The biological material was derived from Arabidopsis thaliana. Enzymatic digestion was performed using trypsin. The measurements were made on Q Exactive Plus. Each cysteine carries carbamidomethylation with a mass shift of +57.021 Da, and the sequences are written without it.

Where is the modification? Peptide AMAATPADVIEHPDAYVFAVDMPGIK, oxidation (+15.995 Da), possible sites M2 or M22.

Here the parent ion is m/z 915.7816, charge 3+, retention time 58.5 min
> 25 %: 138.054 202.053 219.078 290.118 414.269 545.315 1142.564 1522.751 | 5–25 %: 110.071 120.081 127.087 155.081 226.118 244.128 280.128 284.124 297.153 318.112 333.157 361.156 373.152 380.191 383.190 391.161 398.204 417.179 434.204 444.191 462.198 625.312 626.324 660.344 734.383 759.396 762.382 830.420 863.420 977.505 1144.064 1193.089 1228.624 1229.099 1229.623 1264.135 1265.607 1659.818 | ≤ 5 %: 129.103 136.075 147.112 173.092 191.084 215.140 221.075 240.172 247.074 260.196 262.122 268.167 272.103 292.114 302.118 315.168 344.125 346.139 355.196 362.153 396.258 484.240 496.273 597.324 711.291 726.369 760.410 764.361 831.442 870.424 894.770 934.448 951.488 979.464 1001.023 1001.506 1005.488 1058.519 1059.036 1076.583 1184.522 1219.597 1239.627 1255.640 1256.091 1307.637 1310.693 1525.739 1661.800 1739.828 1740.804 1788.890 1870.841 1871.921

On the basis of b_2 at 219.078, b_3 at 290.118 and y_21^2 at 1142.564, the site that fits is M2, not M22. The position is M2, as in AM(ox)AATPADVIEHPDAYVFAVDMPGIK.

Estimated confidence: confident
Fragment matches: [(110.071, "imm(H)"), (120.081, "imm(F)"), (129.103, "y_1-H2O"), (136.075, "imm(Y)"), (147.112, "y_1"), (155.081, "b_2-CH4SO"), (173.092, "int. AT"), (191.084, "a_2"), (219.078, "b_2"), (226.118, "b_3-CH4SO"), (244.128, "int. AAT"), (247.074, "int. DM"), (260.196, "y_2"), (262.122, "a_3"), (268.167, "int. PGI"), (272.103, "b_3-H2O"), (284.124, "int. PAD"), (290.118, "b_3"), (297.153, "b_4-CH4SO"), (333.157, "a_4"), (344.125, "int. DMP"), (361.156, "b_4"), (380.191, "int. IEH"), (383.190, "int. PADV"), (396.258, "y_4-H2O"), (398.204, "b_5-CH4SO"), (414.269, "y_4"), (417.179, "int. AVDM"), (434.204, "a_5"), (444.191, "b_5-H2O"), (462.198, "b_5"), (496.273, "int. PADVI"), (545.315, "y_5"), (660.344, "y_6"), (759.396, "y_7"), (830.420, "y_15^2"), (951.488, "y_17^2"), (977.505, "y_9"), (1001.023, "y_18^2"), (1058.519, "y_19^2"), (1076.583, "y_10"), (1142.564, "y_21^2"), (1193.089, "y_22^2"), (1219.597, "y_23-H2O^2"), (1228.624, "y_23^2"), (1239.627, "y_11"), (1255.640, "y_24-NH3^2"), (1264.135, "y_24^2"), (1310.693, "y_12"), (1522.751, "y_14"), (1659.818, "y_15"), (1788.890, "y_16")]